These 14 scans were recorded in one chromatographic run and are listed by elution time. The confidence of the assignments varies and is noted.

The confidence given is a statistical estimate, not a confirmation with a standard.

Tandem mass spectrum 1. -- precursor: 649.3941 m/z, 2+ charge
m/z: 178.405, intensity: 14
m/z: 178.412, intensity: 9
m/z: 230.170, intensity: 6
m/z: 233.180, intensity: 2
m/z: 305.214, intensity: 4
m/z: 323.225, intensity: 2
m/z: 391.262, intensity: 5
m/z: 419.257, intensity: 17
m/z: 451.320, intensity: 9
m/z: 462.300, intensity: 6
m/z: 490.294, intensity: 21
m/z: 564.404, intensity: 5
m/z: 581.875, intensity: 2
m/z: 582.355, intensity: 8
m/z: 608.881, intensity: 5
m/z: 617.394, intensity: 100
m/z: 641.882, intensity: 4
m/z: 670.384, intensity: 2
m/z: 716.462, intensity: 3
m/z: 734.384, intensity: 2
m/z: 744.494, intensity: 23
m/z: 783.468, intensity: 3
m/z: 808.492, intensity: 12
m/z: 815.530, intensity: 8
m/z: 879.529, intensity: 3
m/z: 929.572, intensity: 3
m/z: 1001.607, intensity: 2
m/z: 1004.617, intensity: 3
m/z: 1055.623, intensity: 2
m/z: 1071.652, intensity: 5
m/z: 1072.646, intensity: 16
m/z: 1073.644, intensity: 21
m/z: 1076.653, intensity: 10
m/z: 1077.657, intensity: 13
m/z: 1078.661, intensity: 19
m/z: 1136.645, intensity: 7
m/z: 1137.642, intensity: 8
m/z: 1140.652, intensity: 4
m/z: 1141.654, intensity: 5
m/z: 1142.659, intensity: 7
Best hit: not identified

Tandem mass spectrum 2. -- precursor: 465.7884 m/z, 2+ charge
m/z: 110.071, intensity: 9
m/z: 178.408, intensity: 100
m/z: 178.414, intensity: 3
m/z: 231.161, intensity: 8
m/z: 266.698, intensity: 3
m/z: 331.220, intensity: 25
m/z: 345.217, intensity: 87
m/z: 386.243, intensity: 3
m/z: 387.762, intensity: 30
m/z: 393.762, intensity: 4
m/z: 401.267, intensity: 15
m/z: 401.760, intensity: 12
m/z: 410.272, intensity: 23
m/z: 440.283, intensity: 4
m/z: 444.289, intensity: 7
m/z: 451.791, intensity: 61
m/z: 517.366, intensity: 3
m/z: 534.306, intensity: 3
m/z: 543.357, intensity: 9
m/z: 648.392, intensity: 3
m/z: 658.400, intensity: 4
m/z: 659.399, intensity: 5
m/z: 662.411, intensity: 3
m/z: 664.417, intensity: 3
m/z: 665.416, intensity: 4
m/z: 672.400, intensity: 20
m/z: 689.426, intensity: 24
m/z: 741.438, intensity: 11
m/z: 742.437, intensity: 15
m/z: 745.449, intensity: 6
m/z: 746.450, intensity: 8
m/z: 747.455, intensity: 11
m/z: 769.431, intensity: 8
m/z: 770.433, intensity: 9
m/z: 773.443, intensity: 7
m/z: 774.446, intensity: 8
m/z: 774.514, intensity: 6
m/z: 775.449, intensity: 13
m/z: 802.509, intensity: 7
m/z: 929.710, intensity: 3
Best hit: none found

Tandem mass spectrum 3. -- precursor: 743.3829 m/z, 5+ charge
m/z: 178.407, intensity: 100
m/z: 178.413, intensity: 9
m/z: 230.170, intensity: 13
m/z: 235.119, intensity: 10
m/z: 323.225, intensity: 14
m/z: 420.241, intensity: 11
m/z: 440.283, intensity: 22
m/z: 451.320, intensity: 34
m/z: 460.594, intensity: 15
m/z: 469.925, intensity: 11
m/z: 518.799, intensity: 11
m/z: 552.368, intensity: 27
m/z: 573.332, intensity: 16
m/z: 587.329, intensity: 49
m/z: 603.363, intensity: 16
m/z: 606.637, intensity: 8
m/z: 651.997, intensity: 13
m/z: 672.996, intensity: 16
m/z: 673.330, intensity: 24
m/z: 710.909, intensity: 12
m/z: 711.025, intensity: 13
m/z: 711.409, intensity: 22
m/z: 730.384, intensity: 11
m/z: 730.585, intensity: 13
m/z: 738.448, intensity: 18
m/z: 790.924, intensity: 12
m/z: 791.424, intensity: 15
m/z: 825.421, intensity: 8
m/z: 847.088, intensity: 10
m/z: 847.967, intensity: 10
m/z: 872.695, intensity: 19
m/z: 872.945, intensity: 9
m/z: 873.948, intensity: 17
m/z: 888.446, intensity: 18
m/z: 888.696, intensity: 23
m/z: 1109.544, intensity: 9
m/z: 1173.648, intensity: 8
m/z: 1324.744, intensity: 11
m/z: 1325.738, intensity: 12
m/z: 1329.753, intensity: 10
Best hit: unassigned

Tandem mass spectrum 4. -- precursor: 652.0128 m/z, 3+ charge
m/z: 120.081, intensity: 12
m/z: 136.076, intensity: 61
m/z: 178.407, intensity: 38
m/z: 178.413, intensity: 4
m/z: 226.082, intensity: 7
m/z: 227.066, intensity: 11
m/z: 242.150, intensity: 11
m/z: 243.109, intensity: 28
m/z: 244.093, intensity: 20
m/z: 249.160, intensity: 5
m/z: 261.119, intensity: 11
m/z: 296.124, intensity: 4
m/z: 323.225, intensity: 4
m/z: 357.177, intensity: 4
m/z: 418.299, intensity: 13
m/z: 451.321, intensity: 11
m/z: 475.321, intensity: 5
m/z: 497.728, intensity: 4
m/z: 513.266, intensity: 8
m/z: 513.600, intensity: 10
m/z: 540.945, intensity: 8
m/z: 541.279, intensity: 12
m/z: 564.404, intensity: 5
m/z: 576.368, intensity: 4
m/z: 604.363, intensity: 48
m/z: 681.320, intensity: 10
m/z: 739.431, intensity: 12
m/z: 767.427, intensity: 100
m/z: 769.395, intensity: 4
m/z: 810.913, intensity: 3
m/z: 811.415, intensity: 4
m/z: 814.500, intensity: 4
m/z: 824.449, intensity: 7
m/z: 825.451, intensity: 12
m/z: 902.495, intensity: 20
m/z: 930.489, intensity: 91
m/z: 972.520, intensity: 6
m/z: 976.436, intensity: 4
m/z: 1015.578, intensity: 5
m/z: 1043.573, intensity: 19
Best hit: none found

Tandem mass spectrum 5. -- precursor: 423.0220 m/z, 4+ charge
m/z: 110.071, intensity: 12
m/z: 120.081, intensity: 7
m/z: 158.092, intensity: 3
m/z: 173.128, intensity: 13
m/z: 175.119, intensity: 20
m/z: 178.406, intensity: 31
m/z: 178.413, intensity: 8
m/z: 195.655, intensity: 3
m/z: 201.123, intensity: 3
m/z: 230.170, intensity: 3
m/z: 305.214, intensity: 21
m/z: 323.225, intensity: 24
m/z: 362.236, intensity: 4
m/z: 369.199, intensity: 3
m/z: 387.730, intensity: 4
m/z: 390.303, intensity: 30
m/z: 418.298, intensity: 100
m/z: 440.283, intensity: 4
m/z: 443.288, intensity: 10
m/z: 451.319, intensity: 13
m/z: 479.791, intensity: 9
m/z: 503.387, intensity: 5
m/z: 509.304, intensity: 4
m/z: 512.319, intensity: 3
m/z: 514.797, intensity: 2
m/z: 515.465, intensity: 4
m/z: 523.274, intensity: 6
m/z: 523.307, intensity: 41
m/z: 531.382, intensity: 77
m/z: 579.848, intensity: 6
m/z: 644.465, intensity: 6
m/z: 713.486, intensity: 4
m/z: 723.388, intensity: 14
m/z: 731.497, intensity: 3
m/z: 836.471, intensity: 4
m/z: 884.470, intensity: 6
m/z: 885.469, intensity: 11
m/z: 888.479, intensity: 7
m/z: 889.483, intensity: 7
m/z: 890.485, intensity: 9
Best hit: no confident match

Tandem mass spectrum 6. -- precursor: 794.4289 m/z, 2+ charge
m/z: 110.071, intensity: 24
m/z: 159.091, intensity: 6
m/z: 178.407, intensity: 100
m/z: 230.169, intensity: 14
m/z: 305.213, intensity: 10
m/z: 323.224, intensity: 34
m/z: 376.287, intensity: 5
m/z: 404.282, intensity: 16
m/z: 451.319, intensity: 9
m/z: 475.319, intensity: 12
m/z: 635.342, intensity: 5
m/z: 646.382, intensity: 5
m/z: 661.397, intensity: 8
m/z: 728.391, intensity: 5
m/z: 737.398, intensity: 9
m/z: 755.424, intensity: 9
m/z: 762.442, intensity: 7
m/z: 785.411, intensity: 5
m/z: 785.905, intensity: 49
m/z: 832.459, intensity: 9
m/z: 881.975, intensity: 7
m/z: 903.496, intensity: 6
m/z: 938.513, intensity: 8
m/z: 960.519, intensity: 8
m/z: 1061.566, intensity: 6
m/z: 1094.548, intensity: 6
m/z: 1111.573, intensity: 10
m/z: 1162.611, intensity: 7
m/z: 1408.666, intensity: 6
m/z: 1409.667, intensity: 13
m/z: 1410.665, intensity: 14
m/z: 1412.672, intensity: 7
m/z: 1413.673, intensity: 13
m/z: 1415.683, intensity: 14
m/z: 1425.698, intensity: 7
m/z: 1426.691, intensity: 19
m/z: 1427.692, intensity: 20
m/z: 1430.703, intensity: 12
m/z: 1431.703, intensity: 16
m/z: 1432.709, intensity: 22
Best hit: unidentified

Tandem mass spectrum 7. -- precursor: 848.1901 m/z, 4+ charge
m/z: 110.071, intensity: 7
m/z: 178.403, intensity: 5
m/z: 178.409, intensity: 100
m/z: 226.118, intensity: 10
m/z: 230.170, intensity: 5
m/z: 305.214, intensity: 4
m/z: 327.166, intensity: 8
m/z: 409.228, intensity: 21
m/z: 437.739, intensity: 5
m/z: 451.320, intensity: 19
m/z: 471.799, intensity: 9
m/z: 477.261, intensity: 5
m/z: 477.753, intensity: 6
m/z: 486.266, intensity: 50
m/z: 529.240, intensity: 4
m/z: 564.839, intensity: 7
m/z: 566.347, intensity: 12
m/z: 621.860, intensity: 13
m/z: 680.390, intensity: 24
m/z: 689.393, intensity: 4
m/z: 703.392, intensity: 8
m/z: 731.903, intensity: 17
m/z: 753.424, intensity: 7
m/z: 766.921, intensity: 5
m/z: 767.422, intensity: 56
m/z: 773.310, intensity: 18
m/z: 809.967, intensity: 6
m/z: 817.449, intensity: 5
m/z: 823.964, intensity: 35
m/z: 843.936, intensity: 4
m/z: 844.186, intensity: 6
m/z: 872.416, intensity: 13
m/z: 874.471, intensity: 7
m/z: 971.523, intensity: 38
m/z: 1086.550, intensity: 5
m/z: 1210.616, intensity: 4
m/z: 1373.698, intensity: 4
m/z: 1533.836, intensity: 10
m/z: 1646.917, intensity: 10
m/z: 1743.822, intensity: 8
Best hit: no confident match

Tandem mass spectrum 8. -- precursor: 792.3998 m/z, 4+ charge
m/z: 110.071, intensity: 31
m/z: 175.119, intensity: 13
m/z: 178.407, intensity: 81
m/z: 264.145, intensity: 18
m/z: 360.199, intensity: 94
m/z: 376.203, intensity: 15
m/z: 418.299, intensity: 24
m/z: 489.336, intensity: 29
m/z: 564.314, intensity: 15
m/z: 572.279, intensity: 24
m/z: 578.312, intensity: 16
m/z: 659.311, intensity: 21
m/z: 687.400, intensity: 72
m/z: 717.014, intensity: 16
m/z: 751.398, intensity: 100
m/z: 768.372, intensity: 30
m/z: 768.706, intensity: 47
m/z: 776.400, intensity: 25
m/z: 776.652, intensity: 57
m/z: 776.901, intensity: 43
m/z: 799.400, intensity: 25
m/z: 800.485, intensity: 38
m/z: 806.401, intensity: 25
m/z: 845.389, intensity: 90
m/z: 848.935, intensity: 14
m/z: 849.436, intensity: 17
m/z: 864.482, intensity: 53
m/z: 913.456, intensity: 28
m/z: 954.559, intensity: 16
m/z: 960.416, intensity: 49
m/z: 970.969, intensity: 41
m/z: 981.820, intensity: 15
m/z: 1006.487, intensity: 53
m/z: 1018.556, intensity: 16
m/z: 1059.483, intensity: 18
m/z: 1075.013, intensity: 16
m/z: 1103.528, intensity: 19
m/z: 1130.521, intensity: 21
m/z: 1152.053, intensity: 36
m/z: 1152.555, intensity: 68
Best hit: no reliable match

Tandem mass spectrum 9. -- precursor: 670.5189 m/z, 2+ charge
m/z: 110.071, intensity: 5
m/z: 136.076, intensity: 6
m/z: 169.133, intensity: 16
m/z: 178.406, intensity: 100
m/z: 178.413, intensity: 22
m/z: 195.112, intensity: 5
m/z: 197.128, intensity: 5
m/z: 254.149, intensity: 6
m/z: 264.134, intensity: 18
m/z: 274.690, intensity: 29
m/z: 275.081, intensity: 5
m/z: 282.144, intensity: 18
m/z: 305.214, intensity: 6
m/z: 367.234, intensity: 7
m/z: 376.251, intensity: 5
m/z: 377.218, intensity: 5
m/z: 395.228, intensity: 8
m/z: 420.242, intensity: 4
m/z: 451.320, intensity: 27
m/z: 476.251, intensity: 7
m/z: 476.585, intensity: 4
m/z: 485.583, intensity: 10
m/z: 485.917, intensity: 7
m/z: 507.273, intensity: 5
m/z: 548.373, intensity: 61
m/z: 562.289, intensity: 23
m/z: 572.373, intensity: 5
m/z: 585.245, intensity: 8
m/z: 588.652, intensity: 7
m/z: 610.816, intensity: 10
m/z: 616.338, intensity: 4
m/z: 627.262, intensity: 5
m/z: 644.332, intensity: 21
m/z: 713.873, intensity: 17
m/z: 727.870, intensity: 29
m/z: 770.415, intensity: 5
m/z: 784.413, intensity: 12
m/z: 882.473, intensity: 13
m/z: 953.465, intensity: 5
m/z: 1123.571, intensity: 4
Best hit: unidentified

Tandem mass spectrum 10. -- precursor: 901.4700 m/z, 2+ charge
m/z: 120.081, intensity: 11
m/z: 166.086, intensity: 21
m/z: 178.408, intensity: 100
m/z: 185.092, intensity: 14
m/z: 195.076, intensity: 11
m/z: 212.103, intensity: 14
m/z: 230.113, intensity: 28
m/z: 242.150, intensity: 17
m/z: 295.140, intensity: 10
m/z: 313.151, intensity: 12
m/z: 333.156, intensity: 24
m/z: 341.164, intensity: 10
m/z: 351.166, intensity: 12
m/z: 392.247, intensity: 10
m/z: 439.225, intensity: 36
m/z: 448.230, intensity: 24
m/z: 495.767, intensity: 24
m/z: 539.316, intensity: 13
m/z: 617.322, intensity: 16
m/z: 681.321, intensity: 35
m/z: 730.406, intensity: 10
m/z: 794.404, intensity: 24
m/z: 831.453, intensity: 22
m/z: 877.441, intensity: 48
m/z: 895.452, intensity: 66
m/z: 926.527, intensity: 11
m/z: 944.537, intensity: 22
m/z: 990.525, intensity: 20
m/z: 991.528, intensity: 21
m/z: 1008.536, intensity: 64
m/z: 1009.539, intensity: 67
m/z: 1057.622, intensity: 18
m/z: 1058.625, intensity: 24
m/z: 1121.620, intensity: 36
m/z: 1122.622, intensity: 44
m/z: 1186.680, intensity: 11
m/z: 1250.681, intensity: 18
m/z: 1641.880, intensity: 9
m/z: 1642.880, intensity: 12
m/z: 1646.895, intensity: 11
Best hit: unknown

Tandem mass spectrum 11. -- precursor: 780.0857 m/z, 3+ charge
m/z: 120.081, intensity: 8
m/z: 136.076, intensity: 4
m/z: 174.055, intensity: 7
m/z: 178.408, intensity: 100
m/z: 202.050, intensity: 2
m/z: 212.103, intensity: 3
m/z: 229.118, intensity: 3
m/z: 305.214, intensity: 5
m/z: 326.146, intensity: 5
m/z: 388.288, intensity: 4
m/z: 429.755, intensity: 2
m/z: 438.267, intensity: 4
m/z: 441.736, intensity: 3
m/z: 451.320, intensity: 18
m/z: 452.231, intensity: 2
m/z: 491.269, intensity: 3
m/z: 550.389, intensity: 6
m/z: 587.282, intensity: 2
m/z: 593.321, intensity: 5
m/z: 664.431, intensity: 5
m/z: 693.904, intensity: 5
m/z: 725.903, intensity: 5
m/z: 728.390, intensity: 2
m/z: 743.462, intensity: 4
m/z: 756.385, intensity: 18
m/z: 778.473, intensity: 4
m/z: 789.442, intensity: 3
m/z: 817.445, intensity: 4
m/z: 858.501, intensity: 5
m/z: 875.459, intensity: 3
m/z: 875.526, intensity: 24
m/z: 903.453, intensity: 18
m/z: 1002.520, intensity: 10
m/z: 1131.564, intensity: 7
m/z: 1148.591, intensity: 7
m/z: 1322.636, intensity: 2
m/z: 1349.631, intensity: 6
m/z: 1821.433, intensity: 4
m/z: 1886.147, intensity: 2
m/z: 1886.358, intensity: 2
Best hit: no confident match

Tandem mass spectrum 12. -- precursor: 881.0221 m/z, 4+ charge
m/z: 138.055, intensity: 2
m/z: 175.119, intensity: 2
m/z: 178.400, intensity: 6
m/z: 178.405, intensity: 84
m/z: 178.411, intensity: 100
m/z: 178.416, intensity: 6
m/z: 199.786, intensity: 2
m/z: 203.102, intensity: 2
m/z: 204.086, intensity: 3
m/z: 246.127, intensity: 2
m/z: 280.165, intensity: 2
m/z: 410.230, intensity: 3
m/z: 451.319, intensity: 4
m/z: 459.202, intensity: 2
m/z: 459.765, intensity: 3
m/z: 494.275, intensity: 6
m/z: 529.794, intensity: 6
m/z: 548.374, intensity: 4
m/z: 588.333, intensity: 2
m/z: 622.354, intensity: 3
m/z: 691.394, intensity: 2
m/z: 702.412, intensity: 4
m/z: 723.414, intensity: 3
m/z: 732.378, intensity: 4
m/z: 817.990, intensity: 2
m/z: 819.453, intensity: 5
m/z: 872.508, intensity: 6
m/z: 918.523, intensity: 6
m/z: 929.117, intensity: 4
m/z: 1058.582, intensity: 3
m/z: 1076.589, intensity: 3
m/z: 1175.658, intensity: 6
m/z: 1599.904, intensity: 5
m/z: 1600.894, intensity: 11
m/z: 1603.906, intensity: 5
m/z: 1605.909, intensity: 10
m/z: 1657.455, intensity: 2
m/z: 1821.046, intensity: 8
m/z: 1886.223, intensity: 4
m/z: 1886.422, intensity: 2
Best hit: not identified

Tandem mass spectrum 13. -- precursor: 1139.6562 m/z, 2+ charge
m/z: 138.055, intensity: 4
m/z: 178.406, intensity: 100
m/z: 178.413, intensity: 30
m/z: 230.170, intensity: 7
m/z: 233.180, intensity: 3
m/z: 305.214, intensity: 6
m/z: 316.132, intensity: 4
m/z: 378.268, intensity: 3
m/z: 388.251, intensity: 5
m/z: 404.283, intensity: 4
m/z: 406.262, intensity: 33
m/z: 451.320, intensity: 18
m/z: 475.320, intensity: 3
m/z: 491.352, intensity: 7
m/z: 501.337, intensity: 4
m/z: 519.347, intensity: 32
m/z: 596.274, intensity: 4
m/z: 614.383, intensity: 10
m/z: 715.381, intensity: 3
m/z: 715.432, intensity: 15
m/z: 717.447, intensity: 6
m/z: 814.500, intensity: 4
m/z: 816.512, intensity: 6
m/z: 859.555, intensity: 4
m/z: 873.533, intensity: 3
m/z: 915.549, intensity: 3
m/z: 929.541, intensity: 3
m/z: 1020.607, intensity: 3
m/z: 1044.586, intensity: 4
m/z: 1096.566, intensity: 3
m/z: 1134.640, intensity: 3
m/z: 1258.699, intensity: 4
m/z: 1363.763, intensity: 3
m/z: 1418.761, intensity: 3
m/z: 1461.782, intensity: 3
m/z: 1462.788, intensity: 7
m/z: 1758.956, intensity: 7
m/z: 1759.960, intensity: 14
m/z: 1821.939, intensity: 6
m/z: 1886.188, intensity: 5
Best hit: not identified

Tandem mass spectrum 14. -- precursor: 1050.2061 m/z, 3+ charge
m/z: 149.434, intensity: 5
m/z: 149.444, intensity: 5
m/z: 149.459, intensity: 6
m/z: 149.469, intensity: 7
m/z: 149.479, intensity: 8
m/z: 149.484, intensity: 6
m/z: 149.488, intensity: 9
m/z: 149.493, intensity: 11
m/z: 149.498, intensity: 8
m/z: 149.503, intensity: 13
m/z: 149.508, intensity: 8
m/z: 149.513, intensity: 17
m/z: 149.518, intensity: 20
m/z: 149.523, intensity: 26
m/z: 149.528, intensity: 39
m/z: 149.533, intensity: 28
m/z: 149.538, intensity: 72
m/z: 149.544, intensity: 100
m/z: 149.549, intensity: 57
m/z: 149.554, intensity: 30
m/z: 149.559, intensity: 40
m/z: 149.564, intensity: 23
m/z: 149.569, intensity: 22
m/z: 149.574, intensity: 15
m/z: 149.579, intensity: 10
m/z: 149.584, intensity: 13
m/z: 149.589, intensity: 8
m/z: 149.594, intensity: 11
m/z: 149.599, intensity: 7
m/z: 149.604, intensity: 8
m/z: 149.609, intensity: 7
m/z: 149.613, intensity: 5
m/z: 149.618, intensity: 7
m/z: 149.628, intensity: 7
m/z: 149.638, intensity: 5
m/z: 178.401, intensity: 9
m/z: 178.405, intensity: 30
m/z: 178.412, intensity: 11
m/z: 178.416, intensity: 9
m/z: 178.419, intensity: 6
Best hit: no reliable match

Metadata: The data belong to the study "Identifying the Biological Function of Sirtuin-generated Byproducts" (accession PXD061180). The specimen is from Homo sapiens. The sample: strain: HCT116; material: cell lysate; extract: soluble fraction after 48-58 °C heat gradient; multiplexed treatments: water control, O-acetyl-ADP-ribose, ADP-ribose, nicotinamide, NAD, AMP (1 mM each). Digestion of the proteins employed trypsin. Acquisition: HCD on Orbitrap Fusion Lumos.